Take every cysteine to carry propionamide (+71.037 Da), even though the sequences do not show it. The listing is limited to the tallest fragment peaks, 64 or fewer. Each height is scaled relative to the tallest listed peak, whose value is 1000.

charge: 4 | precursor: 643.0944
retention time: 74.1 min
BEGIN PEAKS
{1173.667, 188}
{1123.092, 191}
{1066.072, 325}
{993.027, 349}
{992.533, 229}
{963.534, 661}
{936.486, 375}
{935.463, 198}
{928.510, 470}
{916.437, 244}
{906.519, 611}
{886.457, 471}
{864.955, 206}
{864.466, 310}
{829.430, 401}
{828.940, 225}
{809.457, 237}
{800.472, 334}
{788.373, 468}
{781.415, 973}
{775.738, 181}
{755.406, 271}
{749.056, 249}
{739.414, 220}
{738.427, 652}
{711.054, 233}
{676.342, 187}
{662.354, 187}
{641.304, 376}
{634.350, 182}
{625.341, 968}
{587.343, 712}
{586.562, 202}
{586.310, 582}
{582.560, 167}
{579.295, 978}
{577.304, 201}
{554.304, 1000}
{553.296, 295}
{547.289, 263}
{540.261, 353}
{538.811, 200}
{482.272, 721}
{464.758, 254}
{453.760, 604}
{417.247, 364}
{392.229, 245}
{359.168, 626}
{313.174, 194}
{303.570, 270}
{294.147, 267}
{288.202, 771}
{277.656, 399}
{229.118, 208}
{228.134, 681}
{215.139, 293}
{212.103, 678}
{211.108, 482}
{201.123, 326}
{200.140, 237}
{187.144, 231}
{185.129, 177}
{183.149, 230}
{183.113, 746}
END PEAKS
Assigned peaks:
ion	m/z
y2	288.202
y3	417.247
y4	554.304
y4++	277.656
y5	625.341
y5++	313.174
y6	738.427
y7	809.457
y8	906.519
y8++	453.760
y9	963.534
y9++	482.272
y10++	538.811
y11	1173.667
y11++	587.343
y14++	755.406
y15++	828.940
y16++	886.457
y18++	992.533
y19++	1066.072
y19+++	711.054
y20++	1123.092
y20+++	749.056
y21+++	781.415
b2	228.134
b5	586.310
b2-NH3	211.108
a2	200.140
internal AL	185.129
internal NP	212.103
internal PNF	359.168
y18++ isotope	993.027
Call: LNPNFLVDFGKEPLGPALAHELR and a sodium ion in place of a proton (+21.982 Da), position not fixed by the fragments
Confidence in the match: probable, 90%
Runners-up: nothing close
From protein: Methanethiol oxidase (SELENBP1, Q2KJ32) | Location: 438-460 | Species: Bos taurus

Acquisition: Taxon: Bos taurus. The sample: strain: German Holstein; material: kidney cortex and medulla; medium: total mixed ration, 15% crude protein. Digestion: trypsin. Instrument for these spectra: Q Exactive HF.